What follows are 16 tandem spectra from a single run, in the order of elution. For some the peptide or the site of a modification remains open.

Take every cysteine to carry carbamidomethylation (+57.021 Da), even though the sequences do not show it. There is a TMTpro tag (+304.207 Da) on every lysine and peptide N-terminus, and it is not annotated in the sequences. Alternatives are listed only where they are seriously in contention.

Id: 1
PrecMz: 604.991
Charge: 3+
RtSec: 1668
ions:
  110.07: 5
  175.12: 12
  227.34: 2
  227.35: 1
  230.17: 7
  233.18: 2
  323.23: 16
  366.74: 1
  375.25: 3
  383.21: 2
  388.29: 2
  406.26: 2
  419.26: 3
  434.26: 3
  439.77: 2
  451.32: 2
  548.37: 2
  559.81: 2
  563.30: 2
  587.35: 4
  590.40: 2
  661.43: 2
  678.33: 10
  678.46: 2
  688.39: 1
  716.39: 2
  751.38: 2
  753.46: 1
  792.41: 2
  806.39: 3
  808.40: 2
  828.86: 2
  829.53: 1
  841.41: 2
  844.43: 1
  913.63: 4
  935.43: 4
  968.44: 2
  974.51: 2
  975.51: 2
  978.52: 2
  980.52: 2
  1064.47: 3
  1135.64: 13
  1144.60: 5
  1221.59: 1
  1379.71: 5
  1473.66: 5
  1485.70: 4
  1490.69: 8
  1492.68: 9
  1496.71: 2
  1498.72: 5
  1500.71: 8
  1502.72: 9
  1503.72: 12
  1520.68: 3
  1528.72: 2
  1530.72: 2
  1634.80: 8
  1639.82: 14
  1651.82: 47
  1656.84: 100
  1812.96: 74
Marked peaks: 175.12 [y1 +R], 678.46 [y3 +AK], 375.25 [y4 2+ +A], 439.77 [y5 2+ +E], 1135.64 [y7 +QE], 1379.71 [y9 +ED], 434.26 [b1 +E], 563.30 [b2 +E], 678.33 [b3 +D], 806.39 [b4 +Q], 935.43 [b5 +E], 1064.47 [b6 +E], 590.40 [y2-NH3], 661.43 [y3-NH3], 366.74 [y4-NH3 2+], 559.81 [y7-NH3 2+], 406.26 [a1], 1812.96 [precursor]
Call: EEDQEEAAKR
Estimated confidence: high, 90%
Also possible: -
Monoisotopic mass: 1811.9511 Da
Apparently also in the isolation window: GGPAEECGPVNEHR (3+, m/z 604.96): 419.26 [b2], 587.35 [b4], 716.39 [b5], 751.38 [y6], 808.40 [y7], 968.44 [y8]

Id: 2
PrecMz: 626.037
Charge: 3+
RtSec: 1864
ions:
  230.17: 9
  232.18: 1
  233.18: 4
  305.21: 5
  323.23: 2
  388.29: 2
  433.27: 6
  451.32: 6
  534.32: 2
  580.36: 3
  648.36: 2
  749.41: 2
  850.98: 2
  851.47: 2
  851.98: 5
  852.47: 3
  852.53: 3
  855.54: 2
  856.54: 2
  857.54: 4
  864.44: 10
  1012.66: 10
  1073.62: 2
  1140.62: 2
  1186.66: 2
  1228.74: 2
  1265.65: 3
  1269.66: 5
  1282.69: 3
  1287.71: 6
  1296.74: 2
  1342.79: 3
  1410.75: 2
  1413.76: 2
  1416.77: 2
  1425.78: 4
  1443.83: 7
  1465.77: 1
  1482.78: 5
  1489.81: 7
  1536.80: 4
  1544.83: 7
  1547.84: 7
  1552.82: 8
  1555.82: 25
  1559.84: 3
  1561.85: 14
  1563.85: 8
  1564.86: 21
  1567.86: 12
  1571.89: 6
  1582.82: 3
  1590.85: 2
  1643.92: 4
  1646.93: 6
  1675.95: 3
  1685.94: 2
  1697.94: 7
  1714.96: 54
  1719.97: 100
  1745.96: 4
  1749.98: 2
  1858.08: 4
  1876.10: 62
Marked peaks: 451.32 [y1 +K], 580.36 [y2 +E], 1012.66 [y3 +K], 1228.74 [y5 +TD], 1342.79 [y6 +N], 1443.83 [y7 +T], 433.27 [b1 +Q], 534.32 [b2 +T], 648.36 [b3 +N], 749.41 [b4 +T], 864.44 [b5 +D], 1296.74 [b6 +K], 1425.78 [b7 +E], 1876.10 [precursor], 305.21 [whole tag]
Call: QTNTDKEK
Estimated confidence: high, 90%
Also possible: -
Monoisotopic mass: 1875.0883 Da

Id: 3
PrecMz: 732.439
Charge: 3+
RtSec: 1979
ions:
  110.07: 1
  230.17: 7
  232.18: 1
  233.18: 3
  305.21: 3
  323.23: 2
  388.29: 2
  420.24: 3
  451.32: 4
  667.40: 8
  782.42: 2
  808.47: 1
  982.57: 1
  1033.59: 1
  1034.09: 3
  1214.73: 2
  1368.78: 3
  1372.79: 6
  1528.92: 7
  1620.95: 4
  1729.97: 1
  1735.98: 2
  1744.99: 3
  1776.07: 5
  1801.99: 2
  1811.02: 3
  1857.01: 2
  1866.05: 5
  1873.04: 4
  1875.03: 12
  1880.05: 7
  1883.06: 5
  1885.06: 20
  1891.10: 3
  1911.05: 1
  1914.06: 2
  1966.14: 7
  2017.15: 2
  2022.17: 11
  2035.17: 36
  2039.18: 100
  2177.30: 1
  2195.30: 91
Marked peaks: 451.32 [y1 +K], 667.40 [y3 +SE], 782.42 [y4 +D], 1214.73 [y5 +K], 1776.07 [y7 +KE], 420.24 [b1 +D], 1528.92 [b5], 808.47 [b6 2+ +S], 1744.99 [b7 +E], 2195.30 [precursor], 305.21 [whole tag]
Call: DKEKDSEK
Estimated confidence: high, 90%
Also possible: -
Monoisotopic mass: 2194.2951 Da

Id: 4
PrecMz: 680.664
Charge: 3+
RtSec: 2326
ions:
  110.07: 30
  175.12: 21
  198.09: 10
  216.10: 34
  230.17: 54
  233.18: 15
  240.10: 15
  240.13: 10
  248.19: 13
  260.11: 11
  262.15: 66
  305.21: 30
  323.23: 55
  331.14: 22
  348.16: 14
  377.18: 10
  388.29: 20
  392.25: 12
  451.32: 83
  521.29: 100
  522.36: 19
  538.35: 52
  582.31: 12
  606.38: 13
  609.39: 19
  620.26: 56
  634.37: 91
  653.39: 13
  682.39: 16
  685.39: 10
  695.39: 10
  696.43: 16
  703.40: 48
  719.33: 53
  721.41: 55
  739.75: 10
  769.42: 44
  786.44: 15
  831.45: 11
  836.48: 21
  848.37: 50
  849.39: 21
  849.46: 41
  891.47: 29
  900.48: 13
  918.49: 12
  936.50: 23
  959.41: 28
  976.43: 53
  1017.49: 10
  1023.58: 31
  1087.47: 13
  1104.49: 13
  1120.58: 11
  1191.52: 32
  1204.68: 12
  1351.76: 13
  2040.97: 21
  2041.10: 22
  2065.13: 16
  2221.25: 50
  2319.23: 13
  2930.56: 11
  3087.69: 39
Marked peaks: 175.12 [y1 +R], 262.15 [y2 +S], 377.18 [y3 +D], 620.26 [y5 +NE], 719.33 [y6 +V], 848.37 [y7 +E], 976.43 [y8 +Q], 1104.49 [y9 +Q], 1191.52 [y10 +S], 392.25 [b1 +S], 521.29 [b2 +E], 634.37 [b3 +L], 721.41 [b4 +S], 849.46 [b5 +Q], 936.50 [b6 +S], 959.41 [y8-NH3], 1087.47 [y9-NH3], 703.40 [b4-H2O], 831.45 [b5-H2O], 918.49 [b6-H2O], 606.38 [a3], 198.09 [internal-SQ-H2O], 216.10 [internal-SQ], 305.21 [whole tag]
Call: SELSQSQQEVNEDSR
Estimated confidence: very high, 99%
Also possible: -
Monoisotopic mass: 2038.9728 Da

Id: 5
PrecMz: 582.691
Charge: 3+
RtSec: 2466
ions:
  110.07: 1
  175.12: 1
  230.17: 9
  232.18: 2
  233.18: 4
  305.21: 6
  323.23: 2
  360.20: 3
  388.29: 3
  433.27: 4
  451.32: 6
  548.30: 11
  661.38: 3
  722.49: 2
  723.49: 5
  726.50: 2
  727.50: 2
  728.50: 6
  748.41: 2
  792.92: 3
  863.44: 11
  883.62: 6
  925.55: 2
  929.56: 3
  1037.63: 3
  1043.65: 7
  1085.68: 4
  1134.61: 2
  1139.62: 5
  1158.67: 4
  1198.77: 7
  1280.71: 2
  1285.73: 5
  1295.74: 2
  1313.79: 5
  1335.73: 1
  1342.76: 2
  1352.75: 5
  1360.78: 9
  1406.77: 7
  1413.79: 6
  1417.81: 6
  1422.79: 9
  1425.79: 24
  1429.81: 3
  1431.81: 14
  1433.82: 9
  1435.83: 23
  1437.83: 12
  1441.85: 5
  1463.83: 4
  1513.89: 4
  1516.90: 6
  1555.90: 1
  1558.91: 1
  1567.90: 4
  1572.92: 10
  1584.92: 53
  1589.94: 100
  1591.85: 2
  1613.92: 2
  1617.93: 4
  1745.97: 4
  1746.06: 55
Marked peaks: 451.32 [y1 +K], 883.62 [y2 +K], 1085.68 [y4 +SD], 1198.77 [y5 +I], 1313.79 [y6 +D], 433.27 [b1 +Q], 548.30 [b2 +D], 661.38 [b3 +I], 748.41 [b4 +S], 863.44 [b5 +D], 1295.74 [b6 +K], 1746.06 [precursor], 305.21 [whole tag]
Call: QDISDKK
Estimated confidence: high, 90%
Also possible: -
Monoisotopic mass: 1745.0505 Da

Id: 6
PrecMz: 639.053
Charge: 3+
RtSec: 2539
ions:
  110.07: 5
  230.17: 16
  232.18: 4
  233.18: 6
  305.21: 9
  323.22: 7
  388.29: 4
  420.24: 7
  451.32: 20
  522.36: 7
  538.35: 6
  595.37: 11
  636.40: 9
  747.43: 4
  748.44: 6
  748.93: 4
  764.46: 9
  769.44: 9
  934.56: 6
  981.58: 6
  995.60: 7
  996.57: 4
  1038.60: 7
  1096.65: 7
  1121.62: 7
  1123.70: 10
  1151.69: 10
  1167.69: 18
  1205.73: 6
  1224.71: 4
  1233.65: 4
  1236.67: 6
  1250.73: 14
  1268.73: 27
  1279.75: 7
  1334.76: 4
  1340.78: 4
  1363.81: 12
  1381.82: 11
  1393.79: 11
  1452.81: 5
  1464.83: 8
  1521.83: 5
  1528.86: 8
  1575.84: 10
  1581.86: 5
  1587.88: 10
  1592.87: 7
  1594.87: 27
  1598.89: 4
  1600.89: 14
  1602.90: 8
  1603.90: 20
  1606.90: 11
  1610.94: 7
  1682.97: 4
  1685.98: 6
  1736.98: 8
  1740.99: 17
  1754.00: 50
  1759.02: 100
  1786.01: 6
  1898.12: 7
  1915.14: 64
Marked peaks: 451.32 [y1 +K], 522.36 [y2 +A], 636.40 [y3 +N], 764.46 [y4 +Q], 934.56 [y6 +GI], 420.24 [b1 +D], 981.58 [b3 +KE], 1038.60 [b4 +G], 1151.69 [b5 +I], 1279.75 [b6 +Q], 1393.79 [b7 +N], 1464.83 [b8 +A], 747.43 [y4-NH3], 1123.70 [a5], 1915.14 [precursor], 305.21 [whole tag]
Call: DKEGIQNAK
Estimated confidence: high, 90%
Also possible: -
Monoisotopic mass: 1914.1356 Da

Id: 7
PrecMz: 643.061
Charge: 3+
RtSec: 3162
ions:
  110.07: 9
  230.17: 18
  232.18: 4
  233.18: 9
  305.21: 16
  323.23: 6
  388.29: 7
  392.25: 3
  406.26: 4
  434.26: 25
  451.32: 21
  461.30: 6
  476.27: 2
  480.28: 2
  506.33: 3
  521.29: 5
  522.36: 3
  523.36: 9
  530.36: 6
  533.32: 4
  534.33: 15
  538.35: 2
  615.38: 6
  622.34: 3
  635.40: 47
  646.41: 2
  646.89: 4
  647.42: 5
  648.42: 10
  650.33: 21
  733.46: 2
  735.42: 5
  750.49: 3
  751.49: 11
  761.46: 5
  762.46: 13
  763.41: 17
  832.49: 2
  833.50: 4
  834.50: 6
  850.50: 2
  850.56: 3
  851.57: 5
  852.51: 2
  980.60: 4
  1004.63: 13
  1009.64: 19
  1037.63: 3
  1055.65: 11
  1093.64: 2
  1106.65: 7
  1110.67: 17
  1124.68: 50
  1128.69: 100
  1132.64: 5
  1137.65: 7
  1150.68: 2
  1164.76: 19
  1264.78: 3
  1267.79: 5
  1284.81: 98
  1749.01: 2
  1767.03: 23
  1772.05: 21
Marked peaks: 451.32 [y1 +K], 538.35 [y2 +S], 635.40 [y3 +P], 1164.76 [y5 +PK], 392.25 [b1 +S], 521.29 [b2 +E], 650.33 [b3 +E], 763.41 [b4 +I], 646.89 [b6 2+ +PK], 622.34 [a3], 735.42 [a4], 305.21 [whole tag]
Call: SEEIPKPSK
Estimated confidence: very high, 99%
Also possible: -
Monoisotopic mass: 1926.1608 Da

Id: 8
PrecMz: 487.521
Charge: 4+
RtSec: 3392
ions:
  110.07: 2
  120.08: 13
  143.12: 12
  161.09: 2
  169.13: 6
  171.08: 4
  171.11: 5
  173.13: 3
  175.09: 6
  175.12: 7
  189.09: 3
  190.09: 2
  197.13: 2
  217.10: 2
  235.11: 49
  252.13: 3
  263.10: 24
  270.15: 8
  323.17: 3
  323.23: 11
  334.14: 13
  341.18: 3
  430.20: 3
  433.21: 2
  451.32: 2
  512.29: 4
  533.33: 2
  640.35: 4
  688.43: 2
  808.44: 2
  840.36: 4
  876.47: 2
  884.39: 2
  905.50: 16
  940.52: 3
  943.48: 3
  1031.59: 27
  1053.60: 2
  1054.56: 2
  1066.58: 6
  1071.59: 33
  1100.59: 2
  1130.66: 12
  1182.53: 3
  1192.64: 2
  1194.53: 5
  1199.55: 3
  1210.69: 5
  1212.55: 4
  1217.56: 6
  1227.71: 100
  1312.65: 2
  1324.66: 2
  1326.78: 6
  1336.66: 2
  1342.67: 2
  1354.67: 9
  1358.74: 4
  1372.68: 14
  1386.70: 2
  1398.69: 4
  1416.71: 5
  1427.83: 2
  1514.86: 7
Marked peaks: 175.12 [y1 +R], 512.29 [y4 +SHL], 640.35 [y6 +GA], 808.44 [y8-H2O], 905.50 [y9-H2O], 1192.64 [y12-H2O], 110.07 [imm H], 120.08 [imm F]
Call: DFAVSTVPVSGASHLR
Estimated confidence: low, 60%
Also possible: -

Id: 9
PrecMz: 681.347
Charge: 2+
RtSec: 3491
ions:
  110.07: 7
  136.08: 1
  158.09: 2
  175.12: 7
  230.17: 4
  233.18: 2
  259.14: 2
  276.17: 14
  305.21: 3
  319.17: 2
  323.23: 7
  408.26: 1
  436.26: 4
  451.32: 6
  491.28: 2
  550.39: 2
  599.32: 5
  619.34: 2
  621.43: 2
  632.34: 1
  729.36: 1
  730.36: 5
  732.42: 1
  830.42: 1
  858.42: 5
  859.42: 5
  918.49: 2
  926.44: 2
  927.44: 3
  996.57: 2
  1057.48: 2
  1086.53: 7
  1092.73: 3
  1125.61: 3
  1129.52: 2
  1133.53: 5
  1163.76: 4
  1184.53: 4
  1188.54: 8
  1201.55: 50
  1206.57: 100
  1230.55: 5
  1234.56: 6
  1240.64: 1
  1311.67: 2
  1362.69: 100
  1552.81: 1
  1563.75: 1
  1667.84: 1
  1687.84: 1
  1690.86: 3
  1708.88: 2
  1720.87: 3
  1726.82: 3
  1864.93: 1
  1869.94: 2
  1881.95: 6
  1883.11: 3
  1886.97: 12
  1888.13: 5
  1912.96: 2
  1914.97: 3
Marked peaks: 175.12 [y1 +R], 276.17 [y2 +T], 632.34 [y5 +QVE], 926.44 [y7 +YM], 436.26 [b1 +M], 599.32 [b2 +Y], 730.36 [b3 +M], 858.42 [b4 +Q], 1086.53 [b6 +VE], 158.09 [y1-NH3], 259.14 [y2-NH3], 408.26 [a1], 830.42 [a4], 136.08 [imm Y], 305.21 [whole tag], 859.42 [b4 M+1]
Call: MYMQVETR
Estimated confidence: high, 90%
Also possible: -
Monoisotopic mass: 1360.6804 Da

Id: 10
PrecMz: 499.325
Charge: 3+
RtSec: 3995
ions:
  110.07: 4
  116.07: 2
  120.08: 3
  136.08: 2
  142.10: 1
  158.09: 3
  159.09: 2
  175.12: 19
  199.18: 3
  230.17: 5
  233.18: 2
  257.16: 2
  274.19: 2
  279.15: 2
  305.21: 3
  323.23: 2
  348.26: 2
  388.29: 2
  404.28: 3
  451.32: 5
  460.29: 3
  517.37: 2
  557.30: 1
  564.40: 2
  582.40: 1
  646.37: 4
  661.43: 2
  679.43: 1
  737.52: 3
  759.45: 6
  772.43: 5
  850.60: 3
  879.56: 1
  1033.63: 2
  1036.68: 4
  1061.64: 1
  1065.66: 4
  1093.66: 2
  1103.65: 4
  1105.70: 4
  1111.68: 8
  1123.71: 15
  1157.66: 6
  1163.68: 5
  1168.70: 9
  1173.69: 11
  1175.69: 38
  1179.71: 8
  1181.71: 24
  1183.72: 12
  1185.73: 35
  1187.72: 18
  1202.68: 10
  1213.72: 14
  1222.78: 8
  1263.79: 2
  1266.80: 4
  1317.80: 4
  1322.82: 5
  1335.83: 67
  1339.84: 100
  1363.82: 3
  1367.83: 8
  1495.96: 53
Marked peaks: 175.12 [y1 +R], 274.19 [y2 +V], 460.29 [y4 +SV], 646.37 [y5 +W], 759.45 [y6 +L], 737.52 [b1 +K], 850.60 [b2 +L], 1036.68 [b3 +W], 1123.71 [b4 +S], 1222.78 [b5 +V], 661.43 [b6 2+ +V], 158.09 [y1-NH3], 257.16 [y2-NH3], 1105.70 [b4-H2O], 1495.96 [precursor], 159.09 [imm W], 305.21 [whole tag]
Call: KLWSVVR
Estimated confidence: high, 90%
Also possible: -
Monoisotopic mass: 1494.9532 Da

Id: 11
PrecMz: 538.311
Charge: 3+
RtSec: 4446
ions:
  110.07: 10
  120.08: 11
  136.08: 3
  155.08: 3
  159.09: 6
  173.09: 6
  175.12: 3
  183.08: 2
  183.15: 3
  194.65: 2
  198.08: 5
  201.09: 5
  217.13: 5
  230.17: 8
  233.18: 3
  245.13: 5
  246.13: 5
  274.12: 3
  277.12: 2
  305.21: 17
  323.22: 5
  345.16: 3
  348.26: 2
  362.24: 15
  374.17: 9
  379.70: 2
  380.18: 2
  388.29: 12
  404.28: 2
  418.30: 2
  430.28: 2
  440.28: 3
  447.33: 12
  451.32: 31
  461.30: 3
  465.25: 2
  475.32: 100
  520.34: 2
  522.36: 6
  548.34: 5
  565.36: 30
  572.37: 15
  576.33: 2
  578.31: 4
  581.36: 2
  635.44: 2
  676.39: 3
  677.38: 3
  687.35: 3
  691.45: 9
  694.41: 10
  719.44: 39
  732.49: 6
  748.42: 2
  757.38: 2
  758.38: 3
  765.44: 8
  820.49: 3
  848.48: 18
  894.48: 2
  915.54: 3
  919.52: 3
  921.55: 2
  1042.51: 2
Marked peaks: 451.32 [y1 +K], 565.36 [y2 +N], 694.41 [y3 +E], 765.44 [y4 +A], 894.48 [y5 +E], 362.24 [b1 +G], 475.32 [b2 +L], 572.37 [b3 +P], 719.44 [b4 +F], 848.48 [b5 +E], 919.52 [b6 +A], 548.34 [y2-NH3], 676.39 [y3-H2O], 677.38 [y3-NH3], 748.42 [y4-NH3], 447.33 [a2], 691.45 [a4], 820.49 [a5], 173.09 [internal-EA-CO], 183.08 [internal-EA-H2O], 201.09 [internal-EA], 217.13 [internal-PF-CO], 245.13 [internal-PF], 277.12 [internal-FE], 374.17 [internal-PFE], 120.08 [imm F], 305.21 [whole tag]
Call: GLPFEAENK
Estimated confidence: very high, 99%
Also possible: -
Monoisotopic mass: 1611.9118 Da

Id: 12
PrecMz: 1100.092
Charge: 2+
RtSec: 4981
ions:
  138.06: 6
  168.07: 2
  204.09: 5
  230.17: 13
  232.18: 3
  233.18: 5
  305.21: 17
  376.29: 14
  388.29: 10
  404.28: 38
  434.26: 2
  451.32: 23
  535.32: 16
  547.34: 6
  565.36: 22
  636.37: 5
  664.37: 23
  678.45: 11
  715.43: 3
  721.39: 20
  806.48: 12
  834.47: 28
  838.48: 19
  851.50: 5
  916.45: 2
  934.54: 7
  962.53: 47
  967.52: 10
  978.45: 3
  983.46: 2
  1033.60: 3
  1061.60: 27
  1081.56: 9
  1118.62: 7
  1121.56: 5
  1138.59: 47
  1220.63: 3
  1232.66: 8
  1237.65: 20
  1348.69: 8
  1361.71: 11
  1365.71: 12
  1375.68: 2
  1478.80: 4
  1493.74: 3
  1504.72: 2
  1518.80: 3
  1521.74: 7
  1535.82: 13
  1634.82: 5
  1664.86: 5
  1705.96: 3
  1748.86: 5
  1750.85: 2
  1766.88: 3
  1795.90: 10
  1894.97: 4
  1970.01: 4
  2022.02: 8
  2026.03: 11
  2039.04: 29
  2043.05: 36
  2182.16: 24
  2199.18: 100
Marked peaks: 451.32 [y1 +K], 565.36 [y2 +N], 678.45 [y3 +L], 838.48 [y4 +C], 967.52 [y5 +E], 1081.56 [y6 +N], 1138.59 [y7 +G], 1237.65 [y8 +V], 1365.71 [y9 +Q], 1478.80 [y10 +L], 1535.82 [y11 +G], 1664.86 [y12 +E], 1795.90 [y13 +M], 404.28 [b1 +V], 535.32 [b2 +M], 664.37 [b3 +E], 721.39 [b4 +G], 834.47 [b5 +L], 962.53 [b6 +Q], 1061.60 [b7 +V], 1118.62 [b8 +G], 1232.66 [b9 +N], 1361.71 [b10 +E], 1521.74 [b11 +C], 1634.82 [b12 +L], 1748.86 [b13 +N], 1121.56 [y7-NH3], 1220.63 [y8-NH3], 1348.69 [y9-NH3], 1518.80 [y11-NH3], 1504.72 [b11-NH3], 376.29 [a1], 636.37 [a3], 806.48 [a5], 934.54 [a6], 1033.60 [a7], 1493.74 [a11], 2199.18 [precursor], 305.21 [whole tag]
Call: VMEGLQVGNECLNK
Estimated confidence: very high, 99%
Also possible: -
Monoisotopic mass: 2198.1685 Da

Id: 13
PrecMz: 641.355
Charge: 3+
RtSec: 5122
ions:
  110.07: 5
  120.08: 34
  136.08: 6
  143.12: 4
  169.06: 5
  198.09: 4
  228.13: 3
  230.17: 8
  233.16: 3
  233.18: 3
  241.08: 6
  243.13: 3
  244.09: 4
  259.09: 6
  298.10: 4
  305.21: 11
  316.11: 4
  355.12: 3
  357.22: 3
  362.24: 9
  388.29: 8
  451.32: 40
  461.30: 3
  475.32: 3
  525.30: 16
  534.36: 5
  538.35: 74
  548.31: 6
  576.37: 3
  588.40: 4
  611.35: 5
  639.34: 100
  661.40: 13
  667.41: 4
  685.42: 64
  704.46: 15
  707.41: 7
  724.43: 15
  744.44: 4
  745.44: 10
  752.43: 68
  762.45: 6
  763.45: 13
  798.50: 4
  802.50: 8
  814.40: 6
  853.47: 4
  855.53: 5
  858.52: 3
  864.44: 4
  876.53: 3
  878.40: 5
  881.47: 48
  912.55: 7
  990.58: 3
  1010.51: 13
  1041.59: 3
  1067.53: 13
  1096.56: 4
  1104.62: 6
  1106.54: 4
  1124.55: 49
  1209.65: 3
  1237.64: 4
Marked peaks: 451.32 [y1 +K], 538.35 [y2 +S], 685.42 [y3 +F], 798.50 [y4 +L], 855.53 [y5 +G], 912.55 [y6 +G], 1041.59 [y7 +E], 362.24 [b1 +G], 525.30 [b2 +Y], 639.34 [b3 +N], 752.43 [b4 +I], 881.47 [b5 +E], 1010.51 [b6 +E], 1067.53 [b7 +G], 1124.55 [b8 +G], 1237.64 [b9 +L], 667.41 [y3-H2O], 864.44 [b5-NH3], 1106.54 [b8-H2O], 611.35 [a3], 724.43 [a4], 853.47 [a5], 1096.56 [a8], 1209.65 [a9], 228.13 [internal-NI], 241.08 [internal-EE-H2O], 243.13 [internal-IE], 244.09 [internal-EGG], 259.09 [internal-EE], 298.10 [internal-EEG-H2O], 316.11 [internal-EEG], 120.08 [imm F], 136.08 [imm Y], 305.21 [whole tag]
Call: GYNIEEGGLFSK
Estimated confidence: very high, 99%
Also possible: -
Monoisotopic mass: 1921.0442 Da

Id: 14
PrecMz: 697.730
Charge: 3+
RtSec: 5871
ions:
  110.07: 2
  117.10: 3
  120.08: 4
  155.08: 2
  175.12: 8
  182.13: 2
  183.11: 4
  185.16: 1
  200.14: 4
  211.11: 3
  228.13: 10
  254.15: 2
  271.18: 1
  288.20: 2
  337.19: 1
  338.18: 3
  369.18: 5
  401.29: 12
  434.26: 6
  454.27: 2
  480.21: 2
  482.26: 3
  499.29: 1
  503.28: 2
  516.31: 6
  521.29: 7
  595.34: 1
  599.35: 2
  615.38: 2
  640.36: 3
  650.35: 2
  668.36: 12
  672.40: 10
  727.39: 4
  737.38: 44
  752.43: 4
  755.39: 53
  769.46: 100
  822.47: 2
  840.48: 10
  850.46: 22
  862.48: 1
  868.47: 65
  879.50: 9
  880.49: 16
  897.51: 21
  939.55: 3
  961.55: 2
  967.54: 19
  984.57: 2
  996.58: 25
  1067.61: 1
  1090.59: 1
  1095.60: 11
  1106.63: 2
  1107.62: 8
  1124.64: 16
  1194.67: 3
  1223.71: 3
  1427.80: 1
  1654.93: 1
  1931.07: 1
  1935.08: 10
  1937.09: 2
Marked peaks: 175.12 [y1 +R], 288.20 [y2 +I], 401.29 [y3 +I], 516.31 [y4 +D], 615.38 [y5 +V], 672.40 [y6 +G], 769.46 [y7 +P], 897.51 [y8 +Q], 996.58 [y9 +V], 1124.64 [y10 +Q], 1223.71 [y11 +V], 434.26 [b1 +E], 521.29 [b2 +S], 668.36 [b3 +F], 755.39 [b4 +S], 868.47 [b5 +L], 967.54 [b6 +V], 1095.60 [b7 +Q], 1194.67 [b8 +V], 271.18 [y2-NH3], 499.29 [y4-NH3], 752.43 [y7-NH3], 879.50 [y8-H2O], 880.49 [y8-NH3], 1106.63 [y10-H2O], 1107.62 [y10-NH3], 503.28 [b2-H2O], 650.35 [b3-H2O], 737.38 [b4-H2O], 850.46 [b5-H2O], 640.36 [a3], 727.39 [a4], 840.48 [a5], 939.55 [a6], 1067.61 [a7], 155.08 [internal-PG], 200.14 [internal-VQ-CO], 228.13 [internal-VQ], 254.15 [internal-PGV], 369.18 [internal-PGVD], 482.26 [internal-PGVDI], 595.34 [internal-PGVDII], 120.08 [imm F]
Call: ESFSLVQVQPGVDIIR
Estimated confidence: very high, 99%
Also possible: -
Monoisotopic mass: 2090.1696 Da

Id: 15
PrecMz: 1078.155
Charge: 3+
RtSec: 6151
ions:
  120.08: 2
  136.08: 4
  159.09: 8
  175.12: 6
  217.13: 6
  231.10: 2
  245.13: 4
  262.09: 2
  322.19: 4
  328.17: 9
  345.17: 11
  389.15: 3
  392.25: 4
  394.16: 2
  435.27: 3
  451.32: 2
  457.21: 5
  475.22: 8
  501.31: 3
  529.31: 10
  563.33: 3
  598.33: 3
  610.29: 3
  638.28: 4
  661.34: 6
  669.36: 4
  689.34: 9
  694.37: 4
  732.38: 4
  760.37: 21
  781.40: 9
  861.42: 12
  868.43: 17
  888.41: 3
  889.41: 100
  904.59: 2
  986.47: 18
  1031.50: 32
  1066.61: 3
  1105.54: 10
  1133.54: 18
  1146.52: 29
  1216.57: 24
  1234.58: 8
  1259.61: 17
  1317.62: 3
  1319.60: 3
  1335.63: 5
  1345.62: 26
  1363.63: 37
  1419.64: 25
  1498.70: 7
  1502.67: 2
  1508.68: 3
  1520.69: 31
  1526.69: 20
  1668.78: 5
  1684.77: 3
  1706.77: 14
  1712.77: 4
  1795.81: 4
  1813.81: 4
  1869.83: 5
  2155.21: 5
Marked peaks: 175.12 [y1 +R], 322.19 [y2 +F], 435.27 [y3 +L], 563.33 [y4 +Q], 694.37 [y5 +M], 781.40 [y6 +S], 868.43 [y7 +S], 1031.50 [y8 +Y], 1146.52 [y9 +D], 1259.61 [y10 +L], 1419.64 [y11 +C], 1520.69 [y12 +T], 1706.77 [y13 +W], 1869.83 [y14 +Y], 392.25 [b1 +S], 529.31 [b2 +H], 689.34 [b3 +C], 345.17 [b3 2+], 760.37 [b4 +A], 889.41 [b5 +E], 986.47 [b6 +P], 1133.54 [b7 +F], 1234.58 [b8 +T], 1363.63 [b9 +E], 1526.69 [b10 +Y], 1712.77 [b11 +W], 1813.81 [b12 +T], 1502.67 [y12-H2O], 1216.57 [b8-H2O], 1345.62 [b9-H2O], 1508.68 [b10-H2O], 1795.81 [b12-H2O], 501.31 [a2], 661.34 [a3], 732.38 [a4], 861.42 [a5], 1105.54 [a7], 1335.63 [a9], 1498.70 [a10], 1684.77 [a11], 217.13 [internal-PF-CO], 231.10 [internal-TE], 245.13 [internal-PF], 262.09 [internal-TC], 389.15 [internal-CLD], 394.16 [internal-TEY], 475.22 [internal-EPFT], 638.28 [internal-PFTEY], 120.08 [imm F], 136.08 [imm Y], 159.09 [imm W]
Call: SHCAEPFTEYWTCLDYSSMQLFR
Estimated confidence: very high, 99%
Also possible: -
Monoisotopic mass: 3231.4425 Da

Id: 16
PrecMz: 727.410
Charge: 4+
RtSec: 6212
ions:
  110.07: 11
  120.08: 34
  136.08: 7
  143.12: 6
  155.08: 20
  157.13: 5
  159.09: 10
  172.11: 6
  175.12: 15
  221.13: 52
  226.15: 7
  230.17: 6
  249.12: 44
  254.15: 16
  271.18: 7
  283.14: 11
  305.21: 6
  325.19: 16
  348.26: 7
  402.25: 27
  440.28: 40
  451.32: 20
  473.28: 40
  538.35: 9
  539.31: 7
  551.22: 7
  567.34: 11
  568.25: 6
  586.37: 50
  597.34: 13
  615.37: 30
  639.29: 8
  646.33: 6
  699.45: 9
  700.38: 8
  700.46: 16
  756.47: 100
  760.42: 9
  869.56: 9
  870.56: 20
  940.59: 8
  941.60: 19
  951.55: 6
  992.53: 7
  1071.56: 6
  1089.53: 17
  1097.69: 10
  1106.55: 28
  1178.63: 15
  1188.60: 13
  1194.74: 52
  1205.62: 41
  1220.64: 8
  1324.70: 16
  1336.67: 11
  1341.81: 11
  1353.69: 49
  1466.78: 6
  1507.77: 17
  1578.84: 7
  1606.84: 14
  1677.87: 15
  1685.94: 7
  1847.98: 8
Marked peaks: 175.12 [y1 +R], 402.25 [y4 +GGI], 473.28 [y5 +A], 586.37 [y6 +I], 699.45 [y7 +I], 756.47 [y8 +G], 869.56 [y9 +L], 940.59 [y10 +A], 271.18 [y2-NH3], 254.15 [internal-PGV], 283.14 [internal-PGQ], 325.19 [internal-PGVA], 568.25 [internal-PGQGNN], 120.08 [imm F], 136.08 [imm Y], 305.21 [whole tag]
Call: TFIPGQGNNAYVFPGVALGIIAGGIR
Estimated confidence: high, 90%
Also possible: -
Monoisotopic mass: 2905.6139 Da

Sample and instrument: Taxonomy: Rattus norvegicus. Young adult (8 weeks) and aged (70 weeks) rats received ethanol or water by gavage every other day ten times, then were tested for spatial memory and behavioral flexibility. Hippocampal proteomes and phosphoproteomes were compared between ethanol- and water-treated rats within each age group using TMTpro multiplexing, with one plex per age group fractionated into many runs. The sample: material: hippocampus; time: young adult (8 weeks old at start); tmt mix: ethanol gavage and water gavage rats; fraction: 4. Enzyme: trypsin. Spectra from Q Exactive HF.